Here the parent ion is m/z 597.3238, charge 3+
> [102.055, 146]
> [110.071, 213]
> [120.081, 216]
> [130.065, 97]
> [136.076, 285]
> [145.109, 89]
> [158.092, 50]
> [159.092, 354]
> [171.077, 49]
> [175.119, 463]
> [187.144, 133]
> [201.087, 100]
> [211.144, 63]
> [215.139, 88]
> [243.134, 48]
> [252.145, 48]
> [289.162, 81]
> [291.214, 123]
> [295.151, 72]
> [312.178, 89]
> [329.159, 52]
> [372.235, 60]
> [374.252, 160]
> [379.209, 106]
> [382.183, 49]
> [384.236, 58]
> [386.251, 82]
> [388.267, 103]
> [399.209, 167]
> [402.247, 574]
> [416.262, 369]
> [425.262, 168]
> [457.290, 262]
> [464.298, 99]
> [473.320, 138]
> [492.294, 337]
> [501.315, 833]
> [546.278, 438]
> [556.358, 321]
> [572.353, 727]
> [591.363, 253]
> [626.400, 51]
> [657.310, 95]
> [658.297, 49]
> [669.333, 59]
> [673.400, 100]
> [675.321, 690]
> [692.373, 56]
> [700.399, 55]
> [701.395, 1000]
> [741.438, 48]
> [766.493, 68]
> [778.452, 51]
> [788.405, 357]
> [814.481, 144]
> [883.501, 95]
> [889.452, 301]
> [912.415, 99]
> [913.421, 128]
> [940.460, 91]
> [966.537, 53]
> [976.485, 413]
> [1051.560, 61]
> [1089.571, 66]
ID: [+144.1021]-GSLVAELSTIEFSHR (very strong, 99%)
Matched intensity: 67%; Organism: Mus musculus; Precursor neutral mass: 1788.950 Da; Order not fixed by the main ion series: G1-S2
Peak assignments: 102.055 immonium E; 110.071 immonium H; 120.081 immonium F; 145.109 cleaved tag; 158.092 y1-NH3+; 175.119 y1+; 187.144 TI-CO internal; 201.087 AE internal; 215.139 TI internal; 243.134 EL internal; 289.162 b2+; 295.151 y2-NH3+; 312.178 y2+; 329.159 y5-H2O++; 374.252 a3+; 382.183 y3-NH3+; 384.236 b3-H2O+; 399.209 y3+; 402.247 b3+; 473.320 a4+; 501.315 b4+; 546.278 y4+; 572.353 b5+; 657.310 y5-H2O+; 658.297 y5-NH3+; 673.400 a6+; 675.321 y5+; 701.395 b6+; 788.405 y6+; 814.481 b7+; 883.501 b8-H2O+; 889.452 y7+; 976.485 y8+; 1089.571 y9+

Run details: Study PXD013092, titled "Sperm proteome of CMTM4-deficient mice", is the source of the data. Organism(s): Mus musculus. Conditions of this sample: material: sperm; itraq mix: Cmtm4 knockout and wild type. Proteolytic enzyme: trypsin. These spectra were measured on Q Exactive.